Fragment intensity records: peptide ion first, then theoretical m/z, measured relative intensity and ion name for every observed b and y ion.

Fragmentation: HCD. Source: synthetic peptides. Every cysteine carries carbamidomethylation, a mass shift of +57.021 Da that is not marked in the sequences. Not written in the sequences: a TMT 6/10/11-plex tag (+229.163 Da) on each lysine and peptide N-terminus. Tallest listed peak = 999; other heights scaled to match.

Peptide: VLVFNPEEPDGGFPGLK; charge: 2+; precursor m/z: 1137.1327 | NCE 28
<pre>
802.502 | 999 [b5]
643.434 | 789 [y4]
1116.625 | 699 [y9]
904.545 | 689 [y7]
541.391 | 679 [b3]
688.460 | 559 [b4]
1157.640 | 539 [b8]
1471.763 | 440 [y12]
442.323 | 410 [b2]
329.239 | 300 [b1]
376.276 | 280 [y1]
1369.720 | 280 [b10]
1028.598 | 160 [b7]
1245.668 | 120 [y10]
1732.874 | 110 [y14]
1630.831 | 100 [b13]
1585.806 | 90 [y13]
736.385 | 70 [y12(2+)]
790.502 | 70 [y5]
489.360 | 50 [y2]
847.524 | 50 [y6]
1374.710 | 40 [y11]
899.555 | 30 [b6]
1019.572 | 30 [y8]
1483.763 | 30 [b12]
1831.943 | 30 [y15]
546.381 | 20 [y3]
558.816 | 20 [y9(2+)]
793.407 | 20 [y13(2+)]
973.017 | 20 [y16(2+)]
1897.990 | 20 [b16]
1945.027 | 20 [y16]
</pre>

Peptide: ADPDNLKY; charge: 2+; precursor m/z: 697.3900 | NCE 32
<pre>
416.234 | 999 [b2]
978.546 | 819 [y6]
766.466 | 240 [y4]
628.314 | 220 [b4]
606.853 | 180 [b7(2+)]
539.339 | 120 [y2]
301.207 | 100 [b1]
742.357 | 70 [b5]
1093.573 | 70 [y7]
652.423 | 60 [y3]
855.441 | 60 [b6]
881.493 | 20 [y5]
182.081 | 10 [y1]
</pre>

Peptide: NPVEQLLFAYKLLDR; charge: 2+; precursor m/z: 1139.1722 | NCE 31
<pre>
344.213 | 999 [b1]
967.569 | 845 [y14(2+)]
175.119 | 768 [y1]
1052.116 | 717 [b14(2+)]
669.377 | 384 [b4]
1254.741 | 359 [y8]
910.520 | 333 [b6]
1934.131 | 307 [y14]
797.435 | 256 [b5]
1023.604 | 256 [b7]
1367.825 | 256 [y9]
540.334 | 230 [b3]
1608.968 | 205 [y11]
1107.672 | 179 [y7]
1036.635 | 154 [y6]
1170.672 | 154 [b8]
1480.909 | 154 [y10]
1241.709 | 128 [b9]
516.314 | 102 [y4]
1738.010 | 102 [y12]
804.987 | 77 [y11(2+)]
873.572 | 77 [y5]
938.061 | 77 [b12(2+)]
441.266 | 51 [b2]
881.519 | 51 [b11(2+)]
1404.772 | 51 [b10]
</pre>

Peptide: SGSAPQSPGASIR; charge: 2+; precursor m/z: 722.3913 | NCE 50
<pre>
532.293 | 999 [b4]
461.256 | 899 [b3]
175.119 | 639 [y1]
374.224 | 270 [b2]
317.202 | 240 [b1]
600.346 | 200 [y6]
757.404 | 160 [b6]
288.203 | 110 [y2]
408.222 | 100 [y8(2+)]
375.235 | 80 [y3]
912.490 | 80 [y9]
687.378 | 60 [y7]
844.436 | 60 [b7]
503.294 | 50 [y5]
629.346 | 50 [b5]
446.272 | 40 [y4]
983.527 | 30 [y10]
815.437 | 20 [y8]
1070.559 | 20 [y11]
998.510 | 10 [b9]
1127.580 | 10 [y12]
</pre>

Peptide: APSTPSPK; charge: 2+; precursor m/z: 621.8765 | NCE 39
<pre>
301.207 | 999 [b1]
473.328 | 829 [y2]
657.413 | 749 [y4]
942.546 | 689 [y7]
586.340 | 260 [b4]
376.276 | 120 [y1]
770.425 | 110 [b6]
758.461 | 100 [y5]
485.292 | 90 [b3]
560.361 | 80 [y3]
845.493 | 80 [y6]
329.210 | 50 [y4(2+)]
471.777 | 50 [y7(2+)]
398.260 | 40 [b2]
</pre>

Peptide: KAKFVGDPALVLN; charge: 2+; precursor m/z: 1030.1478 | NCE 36
<pre>
717.458 | 999 [b7(2+)]
801.503 | 270 [b9(2+)]
858.045 | 220 [b10(2+)]
907.579 | 100 [b11(2+)]
659.944 | 30 [b6(2+)]
765.984 | 30 [b8(2+)]
587.428 | 20 [b1]
1433.908 | 20 [b7]
964.121 | 10 [b12(2+)]
</pre>

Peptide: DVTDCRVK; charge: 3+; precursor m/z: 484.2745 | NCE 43
<pre>
396.242 | 999 [y4(2+)]
660.340 | 509 [b4]
376.276 | 440 [y1]
345.197 | 370 [b1]
475.344 | 350 [y2]
444.266 | 180 [b2]
545.313 | 140 [b3]
553.813 | 90 [y7(2+)]
488.740 | 50 [b6(2+)]
820.371 | 30 [b5]
316.226 | 20 [y3(2+)]
504.279 | 10 [y6(2+)]
</pre>

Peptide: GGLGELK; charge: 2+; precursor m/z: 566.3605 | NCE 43
<pre>
643.361 | 999 [b5]
376.276 | 769 [y1]
489.360 | 480 [y2]
344.213 | 410 [b2]
457.297 | 360 [b3]
675.424 | 340 [y4]
756.445 | 250 [b6]
287.192 | 230 [b1]
514.319 | 230 [b4]
845.529 | 110 [y6]
618.402 | 100 [y3]
788.508 | 80 [y5]
</pre>

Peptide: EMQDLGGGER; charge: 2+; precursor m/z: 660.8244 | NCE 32
<pre>
733.339 | 999 [b4]
588.310 | 946 [y6]
175.119 | 315 [y1]
359.213 | 210 [b1]
962.436 | 210 [y9]
846.423 | 158 [b5]
1146.530 | 158 [b9]
490.253 | 105 [b2]
618.312 | 105 [b3]
903.444 | 105 [b6]
960.466 | 105 [b7]
1017.487 | 105 [b8]
475.226 | 53 [y5]
703.337 | 53 [y7]
831.396 | 53 [y8]
</pre>

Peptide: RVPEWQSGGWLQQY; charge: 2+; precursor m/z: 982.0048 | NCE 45
<pre>
386.271 | 999 [b1]
711.435 | 500 [b4]
613.828 | 480 [b9(2+)]
182.081 | 470 [y1]
1226.648 | 450 [b9]
585.317 | 280 [b8(2+)]
485.340 | 200 [b2]
897.514 | 180 [b5]
556.806 | 160 [b7(2+)]
1169.626 | 130 [b8]
1025.573 | 100 [b6]
706.867 | 70 [b10(2+)]
1412.727 | 50 [b10]
310.140 | 30 [y2]
</pre>